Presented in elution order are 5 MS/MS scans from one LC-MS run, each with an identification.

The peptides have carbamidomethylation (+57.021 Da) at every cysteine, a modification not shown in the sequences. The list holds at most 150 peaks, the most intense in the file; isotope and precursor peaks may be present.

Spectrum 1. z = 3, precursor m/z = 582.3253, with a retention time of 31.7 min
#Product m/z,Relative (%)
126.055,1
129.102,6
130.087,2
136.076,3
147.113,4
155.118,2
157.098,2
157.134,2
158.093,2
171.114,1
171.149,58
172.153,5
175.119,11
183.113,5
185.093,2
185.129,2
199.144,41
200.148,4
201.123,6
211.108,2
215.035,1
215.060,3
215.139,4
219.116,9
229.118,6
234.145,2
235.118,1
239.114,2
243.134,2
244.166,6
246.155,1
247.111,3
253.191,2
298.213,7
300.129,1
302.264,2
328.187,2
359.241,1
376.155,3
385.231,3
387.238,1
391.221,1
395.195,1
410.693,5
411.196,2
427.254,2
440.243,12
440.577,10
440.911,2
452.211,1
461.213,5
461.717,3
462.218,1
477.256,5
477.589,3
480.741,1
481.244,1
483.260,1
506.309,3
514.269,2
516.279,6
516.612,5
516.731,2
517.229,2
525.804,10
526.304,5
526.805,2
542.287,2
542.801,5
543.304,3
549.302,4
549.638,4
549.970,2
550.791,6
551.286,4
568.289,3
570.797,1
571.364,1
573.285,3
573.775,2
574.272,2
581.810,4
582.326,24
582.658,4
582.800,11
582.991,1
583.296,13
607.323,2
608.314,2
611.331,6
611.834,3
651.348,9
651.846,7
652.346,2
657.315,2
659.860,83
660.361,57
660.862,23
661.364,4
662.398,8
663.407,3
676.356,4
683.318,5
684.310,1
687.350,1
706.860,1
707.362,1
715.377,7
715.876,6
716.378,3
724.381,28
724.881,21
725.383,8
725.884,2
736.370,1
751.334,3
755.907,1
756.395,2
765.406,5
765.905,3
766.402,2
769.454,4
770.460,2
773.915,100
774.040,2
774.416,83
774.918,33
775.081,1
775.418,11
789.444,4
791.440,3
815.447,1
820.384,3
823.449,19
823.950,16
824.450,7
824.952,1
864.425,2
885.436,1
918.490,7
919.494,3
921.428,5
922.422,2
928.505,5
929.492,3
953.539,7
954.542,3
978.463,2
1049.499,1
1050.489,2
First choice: VVVEPHRHEGVFIAR
Certainty: firm
Labelled peaks: {"129.102": "internal GV-CO", "157.098": "internal GV", "157.134": "internal IA-CO", "158.093": "y1-NH3", "171.149": "a2", "172.153": "a2+i", "175.119": "y1", "185.129": "internal IA", "199.144": "b2", "200.148": "b2+i", "201.123": "internal VE-CO", "211.108": "internal VE-H2O", "229.118": "internal VE", "235.118": "internal PH", "246.155": "y2", "298.213": "b3", "328.187": "internal VVE", "359.241": "y3", "391.221": "internal PHR", "427.254": "b4", "483.260": "y12³⁺", "506.309": "y4", "516.279": "y13³⁺", "516.612": "y13³⁺+i", "542.287": "b9²⁺", "542.801": "y9²⁺", "543.304": "y9²⁺+i", "549.302": "y14³⁺", "549.638": "y14³⁺+i", "549.970": "y14³⁺+2i", "570.797": "b10²⁺", "582.326": "p³⁺", "582.658": "p³⁺+i", "582.991": "p³⁺+2i", "611.331": "y10²⁺", "611.834": "y10²⁺+i", "651.348": "y11-NH3²⁺", "651.846": "y11-NH3²⁺+i", "652.346": "y11-NH3²⁺+2i", "659.860": "y11²⁺", "660.361": "y11²⁺+i", "660.862": "y11²⁺+2i", "661.364": "y11²⁺+3i", "662.398": "y6", "663.407": "y6+i", "715.377": "y12-H2O²⁺", "715.876": "y12-H2O²⁺+i", "716.378": "y12-H2O²⁺+2i", "724.381": "y12²⁺", "724.881": "y12²⁺+i", "725.383": "y12²⁺+2i", "725.884": "y12²⁺+3i", "765.406": "y13-NH3²⁺", "765.905": "y13-NH3²⁺+i", "766.402": "y13-NH3²⁺+2i", "773.915": "y13²⁺", "774.416": "y13²⁺+i", "774.918": "y13²⁺+2i", "775.418": "y13²⁺+3i", "791.440": "y7", "823.449": "y14²⁺", "823.950": "y14²⁺+i", "824.450": "y14²⁺+2i", "824.952": "y14²⁺+3i", "928.505": "y8"}
Probable second peptide in the scan: IETHDYMVR (2+, m/z 582.28): b2 243.134, b4 481.244, y4 568.289, y5 683.318, y7 921.428

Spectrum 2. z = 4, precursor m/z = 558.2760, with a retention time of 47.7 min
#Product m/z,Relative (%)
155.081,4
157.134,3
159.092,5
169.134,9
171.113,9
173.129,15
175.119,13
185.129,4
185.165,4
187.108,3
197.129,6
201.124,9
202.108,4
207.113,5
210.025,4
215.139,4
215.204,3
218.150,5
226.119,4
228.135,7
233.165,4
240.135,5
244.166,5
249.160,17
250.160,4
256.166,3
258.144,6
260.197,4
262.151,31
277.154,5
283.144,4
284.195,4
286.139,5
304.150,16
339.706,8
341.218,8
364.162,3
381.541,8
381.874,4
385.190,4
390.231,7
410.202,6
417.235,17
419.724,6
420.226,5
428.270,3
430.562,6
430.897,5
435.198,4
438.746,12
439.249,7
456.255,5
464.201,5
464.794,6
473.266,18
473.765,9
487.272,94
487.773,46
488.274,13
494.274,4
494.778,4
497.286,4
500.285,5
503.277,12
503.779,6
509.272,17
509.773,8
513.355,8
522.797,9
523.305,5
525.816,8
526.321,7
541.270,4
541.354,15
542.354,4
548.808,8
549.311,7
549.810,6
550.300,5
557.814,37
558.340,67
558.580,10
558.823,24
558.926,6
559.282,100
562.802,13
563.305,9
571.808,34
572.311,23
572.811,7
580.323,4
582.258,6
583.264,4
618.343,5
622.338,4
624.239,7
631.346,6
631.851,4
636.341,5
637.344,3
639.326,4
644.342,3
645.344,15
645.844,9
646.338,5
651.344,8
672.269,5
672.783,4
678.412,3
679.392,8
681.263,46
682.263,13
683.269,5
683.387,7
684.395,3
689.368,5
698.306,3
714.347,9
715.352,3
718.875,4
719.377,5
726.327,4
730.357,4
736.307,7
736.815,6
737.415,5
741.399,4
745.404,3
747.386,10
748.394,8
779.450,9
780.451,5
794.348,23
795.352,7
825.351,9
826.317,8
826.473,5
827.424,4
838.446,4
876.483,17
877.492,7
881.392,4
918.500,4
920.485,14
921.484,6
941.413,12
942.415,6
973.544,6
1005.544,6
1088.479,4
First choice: RLASIHTPEHFFIGCSDSR
Certainty: firm
Labelled peaks: {"175.119": "y1", "262.151": "y2", "339.706": "b6²⁺", "364.162": "internal PEH", "381.541": "b10³⁺", "381.874": "b10³⁺+i", "390.231": "b7²⁺", "430.562": "b11³⁺", "430.897": "b11³⁺+i", "494.274": "b9-H2O²⁺", "494.778": "b9-H2O²⁺+i", "503.277": "b9²⁺", "503.779": "b9²⁺+i", "513.355": "a5", "541.354": "b5", "542.354": "b5+i", "562.802": "b10-H2O²⁺", "563.305": "b10-H2O²⁺+i", "571.808": "b10²⁺", "572.311": "b10²⁺+i", "572.811": "b10²⁺+2i", "624.239": "y5", "636.341": "b11-H2O²⁺", "645.344": "b11²⁺", "645.844": "b11²⁺+i", "678.412": "b6", "681.263": "y6", "682.263": "y6+i", "683.269": "y6+2i", "718.875": "b12²⁺", "719.377": "b12²⁺+i", "726.327": "y12²⁺", "779.450": "b7", "780.451": "b7+i", "794.348": "y7", "795.352": "y7+i", "941.413": "y8", "942.415": "y8+i", "1005.544": "b9", "1088.479": "y9"}

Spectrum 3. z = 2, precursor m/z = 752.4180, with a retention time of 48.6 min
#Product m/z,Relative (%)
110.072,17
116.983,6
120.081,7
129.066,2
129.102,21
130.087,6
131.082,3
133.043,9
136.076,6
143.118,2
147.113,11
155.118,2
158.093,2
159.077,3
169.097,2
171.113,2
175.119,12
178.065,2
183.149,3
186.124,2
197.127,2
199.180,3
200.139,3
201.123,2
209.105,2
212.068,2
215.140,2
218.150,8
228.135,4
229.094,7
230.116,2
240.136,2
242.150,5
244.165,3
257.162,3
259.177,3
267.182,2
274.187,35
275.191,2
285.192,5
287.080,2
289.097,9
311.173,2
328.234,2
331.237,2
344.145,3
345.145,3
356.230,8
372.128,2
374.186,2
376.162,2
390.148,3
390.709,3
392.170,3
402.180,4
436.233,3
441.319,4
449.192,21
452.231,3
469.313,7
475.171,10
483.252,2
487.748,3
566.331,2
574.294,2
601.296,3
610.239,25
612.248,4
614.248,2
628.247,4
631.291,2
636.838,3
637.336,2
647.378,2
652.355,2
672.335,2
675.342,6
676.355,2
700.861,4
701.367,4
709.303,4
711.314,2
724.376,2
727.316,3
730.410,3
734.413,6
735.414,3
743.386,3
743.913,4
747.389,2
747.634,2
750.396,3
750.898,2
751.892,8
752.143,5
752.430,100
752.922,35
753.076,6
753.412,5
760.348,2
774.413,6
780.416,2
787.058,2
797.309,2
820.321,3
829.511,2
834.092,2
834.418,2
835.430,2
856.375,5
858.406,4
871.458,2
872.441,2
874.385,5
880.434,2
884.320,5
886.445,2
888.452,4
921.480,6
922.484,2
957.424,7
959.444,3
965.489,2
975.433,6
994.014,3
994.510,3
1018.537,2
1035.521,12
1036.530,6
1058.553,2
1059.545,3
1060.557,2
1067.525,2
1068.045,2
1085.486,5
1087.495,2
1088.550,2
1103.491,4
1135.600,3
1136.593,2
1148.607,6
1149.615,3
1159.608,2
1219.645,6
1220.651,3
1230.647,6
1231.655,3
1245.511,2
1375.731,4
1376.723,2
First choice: KGVAINFVTQGDVR
Certainty: firm
Labelled peaks: {"120.081": "imm. F", "158.093": "y1-NH3", "169.097": "b2-NH3", "175.119": "y1", "186.124": "b2", "228.135": "internal GVA", "257.162": "y2-NH3", "267.182": "b3-H2O", "274.187": "y2", "275.191": "y2+i", "285.192": "b3", "328.234": "a4", "356.230": "b4", "441.319": "a5", "469.313": "b5", "566.331": "b6-NH3", "574.294": "y5", "675.342": "y6", "774.413": "y7", "921.480": "y8", "922.484": "y8+i", "1035.521": "y9", "1036.530": "y9+i", "1148.607": "y10", "1149.615": "y10+i", "1219.645": "y11", "1220.651": "y11+i", "1230.647": "b12", "1231.655": "b12+i", "1375.731": "y13", "1376.723": "y13+i"}

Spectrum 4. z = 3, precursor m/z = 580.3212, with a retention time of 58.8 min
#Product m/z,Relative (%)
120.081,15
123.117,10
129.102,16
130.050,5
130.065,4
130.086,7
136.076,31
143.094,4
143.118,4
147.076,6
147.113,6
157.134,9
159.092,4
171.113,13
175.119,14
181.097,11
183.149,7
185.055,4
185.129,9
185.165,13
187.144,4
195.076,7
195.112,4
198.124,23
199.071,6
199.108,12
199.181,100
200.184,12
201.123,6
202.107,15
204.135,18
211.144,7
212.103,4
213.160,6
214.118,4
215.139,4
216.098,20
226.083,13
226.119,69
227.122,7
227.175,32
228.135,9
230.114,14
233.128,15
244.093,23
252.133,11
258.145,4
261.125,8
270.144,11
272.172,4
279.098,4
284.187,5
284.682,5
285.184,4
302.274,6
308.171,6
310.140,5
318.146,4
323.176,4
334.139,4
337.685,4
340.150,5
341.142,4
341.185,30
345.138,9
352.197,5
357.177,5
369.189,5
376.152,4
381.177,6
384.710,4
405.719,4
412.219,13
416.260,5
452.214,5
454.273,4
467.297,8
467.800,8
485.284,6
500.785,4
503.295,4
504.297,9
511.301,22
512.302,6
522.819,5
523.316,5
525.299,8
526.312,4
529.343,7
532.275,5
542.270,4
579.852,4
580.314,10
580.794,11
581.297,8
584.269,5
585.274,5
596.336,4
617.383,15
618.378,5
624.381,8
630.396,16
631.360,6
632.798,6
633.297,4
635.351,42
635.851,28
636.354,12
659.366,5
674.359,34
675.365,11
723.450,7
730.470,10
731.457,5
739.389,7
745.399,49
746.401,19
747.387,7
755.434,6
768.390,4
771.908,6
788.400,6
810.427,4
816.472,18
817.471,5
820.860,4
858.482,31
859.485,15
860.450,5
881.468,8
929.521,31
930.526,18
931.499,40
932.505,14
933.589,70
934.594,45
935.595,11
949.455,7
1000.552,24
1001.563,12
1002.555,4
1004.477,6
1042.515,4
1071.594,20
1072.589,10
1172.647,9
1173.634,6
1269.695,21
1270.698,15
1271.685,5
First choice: IINEPTAAALAYGLHGK
Certainty: firm
Labelled peaks: {"129.102": "y1-H2O", "130.086": "y1-NH3", "136.076": "imm. Y", "147.113": "y1", "199.181": "a2", "200.184": "a2+i", "204.135": "y2", "214.118": "internal AAA", "227.175": "b2", "252.133": "internal PTA-H2O", "270.144": "internal PTA", "308.171": "internal GLH", "337.685": "y6²⁺", "357.177": "internal INE", "412.219": "internal PTAAA", "454.273": "y4", "500.785": "y10²⁺", "511.301": "y5", "512.302": "y5+i", "525.299": "internal PTAAAL", "635.351": "y13²⁺", "635.851": "y13²⁺+i", "636.354": "y13²⁺+2i", "674.359": "y6", "675.365": "y6+i", "745.399": "y7", "746.401": "y7+i", "810.427": "b8", "858.482": "y8", "859.485": "y8+i", "881.468": "b9", "929.521": "y9", "930.526": "y9+i", "1000.552": "y10", "1001.563": "y10+i", "1071.594": "y11", "1072.589": "y11+i", "1172.647": "y12", "1269.695": "y13", "1270.698": "y13+i"}
Probable second peptide in the scan: TQDWTLQIR (2+, m/z 580.81): y1 175.119, b2 230.114, b3 345.138, y3 416.260, y4 529.343, y5 630.396, y6 816.472, y7 931.499

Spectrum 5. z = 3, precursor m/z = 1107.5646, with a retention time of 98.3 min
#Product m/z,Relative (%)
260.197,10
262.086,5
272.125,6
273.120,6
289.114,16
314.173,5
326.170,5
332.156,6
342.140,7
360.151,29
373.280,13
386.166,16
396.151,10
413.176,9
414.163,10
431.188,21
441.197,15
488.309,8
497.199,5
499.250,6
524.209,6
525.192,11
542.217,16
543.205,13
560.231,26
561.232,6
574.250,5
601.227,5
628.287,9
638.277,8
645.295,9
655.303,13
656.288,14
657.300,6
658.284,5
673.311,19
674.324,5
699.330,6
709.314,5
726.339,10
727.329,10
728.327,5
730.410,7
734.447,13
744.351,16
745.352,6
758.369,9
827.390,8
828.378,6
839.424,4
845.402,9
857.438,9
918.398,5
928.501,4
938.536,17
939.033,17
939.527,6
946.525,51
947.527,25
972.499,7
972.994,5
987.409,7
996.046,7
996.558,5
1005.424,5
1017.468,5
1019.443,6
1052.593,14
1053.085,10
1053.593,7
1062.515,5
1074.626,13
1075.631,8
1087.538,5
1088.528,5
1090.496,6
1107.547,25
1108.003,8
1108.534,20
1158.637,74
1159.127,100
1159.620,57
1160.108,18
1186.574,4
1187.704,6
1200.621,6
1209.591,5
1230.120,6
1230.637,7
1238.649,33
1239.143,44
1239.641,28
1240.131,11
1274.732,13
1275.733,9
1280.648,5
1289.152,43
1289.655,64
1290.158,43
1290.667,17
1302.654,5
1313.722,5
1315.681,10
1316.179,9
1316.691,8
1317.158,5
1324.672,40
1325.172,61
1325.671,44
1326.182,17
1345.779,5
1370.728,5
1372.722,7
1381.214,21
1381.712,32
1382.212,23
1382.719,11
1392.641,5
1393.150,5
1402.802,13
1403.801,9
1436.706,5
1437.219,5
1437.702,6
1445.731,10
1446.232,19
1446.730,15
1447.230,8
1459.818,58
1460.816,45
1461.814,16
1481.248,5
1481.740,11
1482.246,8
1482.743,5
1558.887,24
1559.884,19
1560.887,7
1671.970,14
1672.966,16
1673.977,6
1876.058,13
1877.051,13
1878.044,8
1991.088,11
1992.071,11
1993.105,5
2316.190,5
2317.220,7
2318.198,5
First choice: SSNAAELATCPDIDGFLVGGASLKPDFVDIIK
Certainty: firm
Labelled peaks: {"260.197": "y2", "262.086": "internal TC", "272.125": "internal AAE", "273.120": "internal SNA", "289.114": "b3", "314.173": "internal AEL", "326.170": "internal PDI", "332.156": "a4", "342.140": "b4-H2O", "360.151": "b4", "373.280": "y3", "386.166": "internal NAAE", "413.176": "b5-H2O", "414.163": "b5-NH3", "431.188": "b5", "441.197": "internal PDID", "488.309": "y4", "542.217": "b6-H2O", "543.205": "b6-NH3", "560.231": "b6", "561.232": "b6+i", "574.250": "internal PDFVD", "655.303": "b7-H2O", "656.288": "b7-NH3", "673.311": "b7", "726.339": "b8-H2O", "727.329": "b8-NH3", "728.327": "b8-NH3+i", "730.410": "y14²⁺", "734.447": "y6", "744.351": "b8", "745.352": "b8+i", "827.390": "b9-H2O", "828.378": "b9-NH3", "845.402": "b9", "928.501": "y8-H2O", "938.536": "y18²⁺", "939.033": "y18²⁺+i", "939.527": "y18²⁺+2i", "946.525": "y8", "947.527": "y8+i", "987.409": "b10-H2O", "996.046": "y19²⁺", "1005.424": "b10", "1052.593": "y20²⁺", "1074.626": "y9", "1075.631": "y9+i", "1158.637": "y22²⁺", "1187.704": "y10", "1230.120": "y23-NH3²⁺", "1238.649": "y23²⁺", "1239.143": "y23²⁺+i", "1239.641": "y23²⁺+2i", "1274.732": "y11", "1275.733": "y11+i", "1280.648": "y24-NH3²⁺", "1289.152": "y24²⁺", "1289.655": "y24²⁺+i", "1290.158": "y24²⁺+2i", "1290.667": "y24²⁺+3i", "1315.681": "y25-H2O²⁺", "1316.179": "y25-H2O²⁺+i", "1316.691": "y25-H2O²⁺+2i", "1324.672": "y25²⁺", "1325.172": "y25²⁺+i", "1325.671": "y25²⁺+2i", "1326.182": "y25²⁺+3i", "1345.779": "y12", "1372.722": "y26-NH3²⁺", "1381.214": "y26²⁺", "1381.712": "y26²⁺+i", "1382.212": "y26²⁺+2i", "1382.719": "y26²⁺+3i", "1402.802": "y13", "1403.801": "y13+i", "1445.731": "y27²⁺", "1446.232": "y27²⁺+i", "1446.730": "y27²⁺+2i", "1447.230": "y27²⁺+3i", "1459.818": "y14", "1460.816": "y14+i", "1461.814": "y14+2i", "1481.248": "y28²⁺", "1481.740": "y28²⁺+i", "1482.246": "y28²⁺+2i", "1482.743": "y28²⁺+3i", "1558.887": "y15", "1559.884": "y15+i", "1560.887": "y15+2i", "1671.970": "y16", "1672.966": "y16+i", "1673.977": "y16+2i", "1876.058": "y18", "1877.051": "y18+i", "1878.044": "y18+2i", "1991.088": "y19"}

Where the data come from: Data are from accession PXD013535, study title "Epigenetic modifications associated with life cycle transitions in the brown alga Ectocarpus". Derived from Ectocarpus siliculosus. Experimental condition: strain: Ec32; material: histones from isolated nuclei; extract: acid-extracted histones, SDS-PAGE gel band, protease digest. The protein sample was treated with trypsin for digestion. The mass spectrometer used was Q Exactive HF-X, with HCD as the fragmentation method.